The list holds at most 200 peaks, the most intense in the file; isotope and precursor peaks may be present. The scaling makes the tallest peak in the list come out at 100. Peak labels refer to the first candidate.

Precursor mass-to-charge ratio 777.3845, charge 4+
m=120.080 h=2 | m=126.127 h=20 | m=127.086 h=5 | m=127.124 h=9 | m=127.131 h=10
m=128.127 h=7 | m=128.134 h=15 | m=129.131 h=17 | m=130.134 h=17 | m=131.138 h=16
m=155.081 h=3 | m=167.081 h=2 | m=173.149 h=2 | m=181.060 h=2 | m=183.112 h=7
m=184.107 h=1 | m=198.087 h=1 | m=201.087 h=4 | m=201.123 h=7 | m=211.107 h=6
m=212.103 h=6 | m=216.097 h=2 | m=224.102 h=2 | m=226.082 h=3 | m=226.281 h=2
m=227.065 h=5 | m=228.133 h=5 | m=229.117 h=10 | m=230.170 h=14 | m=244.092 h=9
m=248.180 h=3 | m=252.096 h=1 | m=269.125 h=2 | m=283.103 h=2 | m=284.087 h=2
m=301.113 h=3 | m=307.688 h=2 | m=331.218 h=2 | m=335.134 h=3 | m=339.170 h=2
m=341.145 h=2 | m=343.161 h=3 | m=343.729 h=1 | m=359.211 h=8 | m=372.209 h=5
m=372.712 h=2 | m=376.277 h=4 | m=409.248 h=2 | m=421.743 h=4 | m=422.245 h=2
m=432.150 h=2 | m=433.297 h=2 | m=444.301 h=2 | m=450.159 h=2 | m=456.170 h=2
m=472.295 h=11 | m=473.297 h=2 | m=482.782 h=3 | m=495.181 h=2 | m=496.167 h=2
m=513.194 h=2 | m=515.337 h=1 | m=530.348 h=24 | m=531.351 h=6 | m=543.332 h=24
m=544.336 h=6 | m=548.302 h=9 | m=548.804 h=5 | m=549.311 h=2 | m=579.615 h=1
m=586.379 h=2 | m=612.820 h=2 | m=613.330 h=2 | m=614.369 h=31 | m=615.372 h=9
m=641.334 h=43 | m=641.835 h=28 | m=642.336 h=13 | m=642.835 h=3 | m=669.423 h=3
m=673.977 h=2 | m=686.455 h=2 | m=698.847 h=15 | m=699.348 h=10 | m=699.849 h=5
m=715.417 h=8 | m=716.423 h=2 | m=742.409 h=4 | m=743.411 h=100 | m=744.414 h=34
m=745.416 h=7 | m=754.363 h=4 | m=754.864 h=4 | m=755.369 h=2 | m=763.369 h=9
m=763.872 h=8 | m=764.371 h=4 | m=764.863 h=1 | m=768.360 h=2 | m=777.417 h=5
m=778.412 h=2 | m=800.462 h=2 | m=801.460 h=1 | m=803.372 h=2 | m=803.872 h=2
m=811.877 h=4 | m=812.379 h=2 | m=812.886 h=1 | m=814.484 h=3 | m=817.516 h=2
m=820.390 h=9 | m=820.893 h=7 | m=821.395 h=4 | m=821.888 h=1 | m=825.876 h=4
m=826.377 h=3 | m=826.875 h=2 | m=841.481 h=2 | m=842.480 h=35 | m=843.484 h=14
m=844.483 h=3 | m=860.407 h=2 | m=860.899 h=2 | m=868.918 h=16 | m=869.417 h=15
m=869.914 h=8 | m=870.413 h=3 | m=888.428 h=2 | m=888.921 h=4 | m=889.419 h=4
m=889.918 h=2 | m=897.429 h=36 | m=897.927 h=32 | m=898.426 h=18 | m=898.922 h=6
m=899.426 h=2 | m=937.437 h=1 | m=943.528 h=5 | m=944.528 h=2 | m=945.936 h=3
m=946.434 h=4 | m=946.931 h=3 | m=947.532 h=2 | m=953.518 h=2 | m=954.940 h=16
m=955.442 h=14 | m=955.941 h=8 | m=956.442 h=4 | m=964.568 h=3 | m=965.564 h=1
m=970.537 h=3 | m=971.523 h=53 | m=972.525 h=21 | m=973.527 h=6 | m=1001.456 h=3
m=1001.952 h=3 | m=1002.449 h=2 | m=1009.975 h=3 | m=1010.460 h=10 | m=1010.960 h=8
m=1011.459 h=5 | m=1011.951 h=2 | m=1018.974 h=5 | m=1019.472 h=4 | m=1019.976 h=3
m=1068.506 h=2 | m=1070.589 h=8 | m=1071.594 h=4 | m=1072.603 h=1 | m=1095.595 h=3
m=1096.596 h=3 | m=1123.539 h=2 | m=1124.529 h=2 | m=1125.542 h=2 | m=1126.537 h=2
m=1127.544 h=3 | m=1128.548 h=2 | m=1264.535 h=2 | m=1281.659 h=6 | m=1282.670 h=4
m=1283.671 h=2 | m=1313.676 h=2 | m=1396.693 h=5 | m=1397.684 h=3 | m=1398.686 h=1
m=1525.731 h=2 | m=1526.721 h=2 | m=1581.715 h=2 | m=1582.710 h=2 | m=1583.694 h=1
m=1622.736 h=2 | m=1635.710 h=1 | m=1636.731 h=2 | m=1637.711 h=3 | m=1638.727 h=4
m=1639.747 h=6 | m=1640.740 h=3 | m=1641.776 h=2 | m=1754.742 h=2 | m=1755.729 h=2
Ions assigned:
376.277 y1 +K(+229.16)
433.297 y2 +G
530.348 y3 +P
686.455 y4 +R
343.729 y4²⁺
409.248 y5²⁺ +M
482.782 y6²⁺ +F
1095.595 y7 +M
548.302 y7²⁺
612.820 y8²⁺ +E
1281.659 y9 +G
641.334 y9²⁺
1396.693 y10 +D
698.847 y10²⁺
1525.731 y11 +E
763.369 y11²⁺
820.390 y12²⁺ +N
868.918 y13²⁺ +P
579.615 y13³⁺
897.429 y14²⁺ +G
954.940 y15²⁺ +D
1018.974 y16²⁺ +Q
1068.506 y17²⁺ +V
359.211 b1 +(+229.16)-E
472.295 b2 +L
543.332 b3 +A
614.369 b4 +A
743.411 b5 +E
842.480 b6 +V
971.523 b7 +E
1070.589 b8 +V
1313.676 b10 +QD
669.423 y4-NH3
800.462 y5-NH3
947.532 y6-NH3
754.363 y11-H2O²⁺
1622.736 y12-NH3
811.877 y12-NH3²⁺
860.407 y13-NH3²⁺
888.428 y14-H2O²⁺
888.921 y14-NH3²⁺
945.936 y15-H2O²⁺
946.434 y15-NH3²⁺
1010.460 y16-NH3²⁺
953.518 b7-H2O
331.218 a1
444.301 a2
515.337 a3
715.417 a5
814.484 a6
943.528 a7
127.086 GP-CO internal
155.081 GP internal
184.107 PN-CO internal
201.087 AE internal
201.123 EV-CO internal
211.107 EV-H2O internal
212.103 PN internal
216.097 QD-CO internal
228.133 VQ internal
229.117 EV internal
244.092 QD internal
269.125 GPN internal
301.113 QDG internal
341.145 PNE internal
343.161 VQD internal
456.170 PNED internal
513.194 PNEDG internal
120.080 imm(F)
230.170 tag ion
126.127 reporter
127.124 reporter
127.131 reporter
128.127 reporter
128.134 reporter
129.131 reporter
130.134 reporter
131.138 reporter
473.297 b2+i
531.351 y3+i
544.336 b3+i
548.804 y7²⁺+i
549.311 y7²⁺+2i
615.372 b4+i
641.835 y9²⁺+i
642.336 y9²⁺+2i
642.835 y9²⁺+3i
699.348 y10²⁺+i
699.849 y10²⁺+2i
716.423 a5+i
744.414 b5+i
745.416 b5+2i
754.864 y11-H2O²⁺+i
755.369 y11-H2O²⁺+2i
763.872 y11²⁺+i
764.371 y11²⁺+2i
801.460 y5-NH3+i
812.379 y12-NH3²⁺+i
812.886 y12-NH3²⁺+2i
820.893 y12²⁺+i
821.395 y12²⁺+2i
843.484 b6+i
844.483 b6+2i
869.417 y13²⁺+i
869.914 y13²⁺+2i
870.413 y13²⁺+3i
889.419 y14-NH3²⁺+i
889.918 y14-NH3²⁺+2i
897.927 y14²⁺+i
898.426 y14²⁺+2i
898.922 y14²⁺+3i
944.528 a7+i
946.931 y15-NH3²⁺+i
955.442 y15²⁺+i
955.941 y15²⁺+2i
956.442 y15²⁺+3i
972.525 b7+i
973.527 b7+2i
1010.960 y16-NH3²⁺+i
1011.459 y16-NH3²⁺+2i
1019.472 y16²⁺+i
1019.976 y16²⁺+2i
1071.594 b8+i
1072.603 b8+2i
1096.596 y7+i
1282.670 y9+i
1283.671 y9+2i
1397.684 y10+i
1398.686 y10+2i
Proposed sequence: (+229.16)-ELAAEVEVQDGPNEDGEMFMRPGK(+229.16)
Estimated probability: 99%
Formula: C127[13C]8H214N32[15N]2O45S2
Theoretical neutral mass: 3105.5153 Da
Error: -2.1 ppm
Bonds covered: 23 of 23
Source protein: Cytochrome c1, heme protein, mitochondrial (CYC1, P08574)
Residues: 147-170
Protein's organism: Homo sapiens
Precursor neutral mass: 3105.509 Da
Order taken from the database: none

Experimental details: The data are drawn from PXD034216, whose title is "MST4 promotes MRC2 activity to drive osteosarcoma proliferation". Organism: Homo sapiens. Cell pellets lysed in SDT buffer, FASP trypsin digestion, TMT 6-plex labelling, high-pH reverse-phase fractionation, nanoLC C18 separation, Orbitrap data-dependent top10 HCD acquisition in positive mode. Sample conditions: strain: SaOS-2; material: osteosarcoma cells; tmt mix: MST4 overexpression and empty vector control, three replicates each. The digesting enzyme was trypsin. These are HCD spectra acquired on Orbitrap Fusion.